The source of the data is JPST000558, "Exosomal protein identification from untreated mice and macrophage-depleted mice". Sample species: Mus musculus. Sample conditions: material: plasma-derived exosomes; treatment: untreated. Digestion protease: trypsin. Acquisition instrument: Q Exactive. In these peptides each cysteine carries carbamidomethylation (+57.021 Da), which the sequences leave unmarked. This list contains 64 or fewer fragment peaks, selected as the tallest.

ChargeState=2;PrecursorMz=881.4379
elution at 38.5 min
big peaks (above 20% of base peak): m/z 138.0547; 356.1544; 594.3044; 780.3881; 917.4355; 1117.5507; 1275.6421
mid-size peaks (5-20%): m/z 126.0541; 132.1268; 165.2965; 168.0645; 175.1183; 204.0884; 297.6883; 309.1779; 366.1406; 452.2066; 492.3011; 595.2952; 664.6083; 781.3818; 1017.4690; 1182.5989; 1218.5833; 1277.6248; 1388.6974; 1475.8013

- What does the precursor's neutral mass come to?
  Neutral mass = 2 × (m/z − 1.00728) = 1760.861 Da.

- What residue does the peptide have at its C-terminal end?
  Arginine, written R.

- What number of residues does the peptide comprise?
  Number of residues: 15.

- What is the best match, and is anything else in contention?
  1. ASQSIGTSIHWYQQR, 0.99

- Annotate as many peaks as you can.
  175.12: y1
356.15: b4-H2O
594.30: y4
780.39: y5
917.44: y6
1117.55: y8
1218.58: y9
1275.64: y10
1388.70: y11

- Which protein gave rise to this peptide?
  Immunoglobulin kappa variable 5-48 (Igkv5-48, P01642), residues 45 to 59.

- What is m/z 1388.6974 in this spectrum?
  m/z 1388.6974 corresponds to y11, i.e. the last 11 residues (IGTSIHWYQQR), charge 1+.

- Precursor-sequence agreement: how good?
  Theoretical m/z = 881.4370, thus error = +1.0 ppm.

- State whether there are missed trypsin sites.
  No missed cleavages.